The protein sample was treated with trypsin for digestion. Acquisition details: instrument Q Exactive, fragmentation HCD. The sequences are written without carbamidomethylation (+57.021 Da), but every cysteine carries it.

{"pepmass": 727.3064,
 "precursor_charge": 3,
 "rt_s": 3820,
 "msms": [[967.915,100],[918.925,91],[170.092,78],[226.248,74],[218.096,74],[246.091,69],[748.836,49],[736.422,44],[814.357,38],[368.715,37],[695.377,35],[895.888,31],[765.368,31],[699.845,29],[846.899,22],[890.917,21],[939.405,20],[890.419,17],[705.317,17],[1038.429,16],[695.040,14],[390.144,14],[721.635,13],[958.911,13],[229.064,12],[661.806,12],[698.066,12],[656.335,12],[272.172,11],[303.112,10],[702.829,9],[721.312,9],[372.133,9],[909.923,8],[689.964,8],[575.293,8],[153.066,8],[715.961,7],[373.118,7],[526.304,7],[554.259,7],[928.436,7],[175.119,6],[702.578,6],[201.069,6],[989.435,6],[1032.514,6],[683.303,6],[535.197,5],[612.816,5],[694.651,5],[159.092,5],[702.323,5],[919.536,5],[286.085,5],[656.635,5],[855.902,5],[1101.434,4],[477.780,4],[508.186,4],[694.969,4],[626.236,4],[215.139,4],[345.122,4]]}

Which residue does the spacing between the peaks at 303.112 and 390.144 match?
The distance between the peaks is 87.032, which fits the residue mass of serine (S), 87.032.

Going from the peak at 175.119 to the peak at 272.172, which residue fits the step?
They sit 97.053 apart, and that matches proline (P) (residue mass 97.053).

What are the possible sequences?
NMGSYMSSSQGFS(+79.97)PPRNPR (probable, 95%); or NMGSYMSSS(+79.97)QGFSPPRNPR (unlikely, 5%)
Too few site-determining ions to place the modification firmly.

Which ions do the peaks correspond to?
[(175.119, "y1"), (272.172, "y2"), (736.422, "y6"), (368.715, "y6++"), (554.259, "y9++"), (661.806, "y11++"), (705.317, "y12++"), (748.836, "y13++"), (814.357, "y14++"), (895.888, "y15++"), (939.405, "y16++"), (967.915, "y17++"), (246.091, "b2"), (303.112, "b3"), (390.144, "b4"), (612.816, "y11-H3PO4++"), (656.335, "y12-H3PO4++"), (699.845, "y13-H3PO4++"), (765.368, "y14-H3PO4++"), (846.899, "y15-H3PO4++"), (890.419, "y16-H3PO4++"), (918.925, "y17-H3PO4++"), (958.911, "y17-H2O++"), (229.064, "b2-NH3"), (286.085, "b3-NH3"), (372.133, "b4-H2O"), (373.118, "b4-NH3"), (535.197, "b5-H2O"), (218.096, "a2"), (694.651, "parent-H3PO4+++"), (721.635, "parent-NH3+++"), (890.917, "y16-H3PO4++ isotope")]